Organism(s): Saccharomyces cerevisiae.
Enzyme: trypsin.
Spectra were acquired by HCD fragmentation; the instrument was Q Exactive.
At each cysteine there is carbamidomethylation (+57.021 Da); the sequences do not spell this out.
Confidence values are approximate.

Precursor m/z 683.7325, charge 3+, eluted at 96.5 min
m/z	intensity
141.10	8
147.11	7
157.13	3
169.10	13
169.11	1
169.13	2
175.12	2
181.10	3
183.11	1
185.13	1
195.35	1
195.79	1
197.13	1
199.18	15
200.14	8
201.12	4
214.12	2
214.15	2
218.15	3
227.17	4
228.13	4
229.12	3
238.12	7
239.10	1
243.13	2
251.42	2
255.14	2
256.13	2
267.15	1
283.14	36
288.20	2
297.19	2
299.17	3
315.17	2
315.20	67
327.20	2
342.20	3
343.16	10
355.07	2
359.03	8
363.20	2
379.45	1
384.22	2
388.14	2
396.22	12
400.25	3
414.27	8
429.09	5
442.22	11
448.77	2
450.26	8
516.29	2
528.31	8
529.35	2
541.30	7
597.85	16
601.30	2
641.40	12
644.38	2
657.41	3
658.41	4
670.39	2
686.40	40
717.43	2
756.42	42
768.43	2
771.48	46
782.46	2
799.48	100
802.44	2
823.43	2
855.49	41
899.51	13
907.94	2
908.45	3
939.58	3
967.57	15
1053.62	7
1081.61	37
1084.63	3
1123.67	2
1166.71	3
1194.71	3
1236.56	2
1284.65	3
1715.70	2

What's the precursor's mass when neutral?
M = (m/z − 1.00728) × 3 = 2048.176 Da.

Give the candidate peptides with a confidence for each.
RPVYLGLPANLVDLNVPAK
Confidence: confident, 99%

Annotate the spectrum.
b7 at 799.48, y3 at 315.20, a7 at 771.48, y7 at 756.42, y8 at 855.49, b6 at 686.40, b10 at 1081.61, int PAN at 283.14, b11^2 at 597.85, b9 at 967.57, int PA at 169.10, y6 at 641.40, int LPAN at 396.22, int NLVD at 442.22, int DLN at 343.16, int PA-CO at 141.10, y5 at 528.31, y4 at 414.27, y2-H2O at 200.14, y1 at 147.11, a10 at 1053.62, int NL at 228.13, y2-NH3 at 201.12, a9 at 939.58, int ANL at 299.17, a11 at 1166.71, b11 at 1194.71, y2 at 218.15, int DL at 229.12, b7^2 at 400.25, b4 at 516.29, b8^2 at 448.77, y3-H2O at 297.19, int PV-CO at 169.13, int NLV at 327.20, int NV at 214.12, int PV at 197.13

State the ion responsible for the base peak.
The annotation at m/z 799.48 is b7, which stands for the first 7 residues (RPVYLGL), charge 1+.

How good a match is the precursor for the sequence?
Theoretical m/z = 683.7334, thus error = -1.3 ppm.

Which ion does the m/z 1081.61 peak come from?
m/z 1081.61 is assigned as b10, that is, the first 10 residues (RPVYLGLPAN), charge 1+.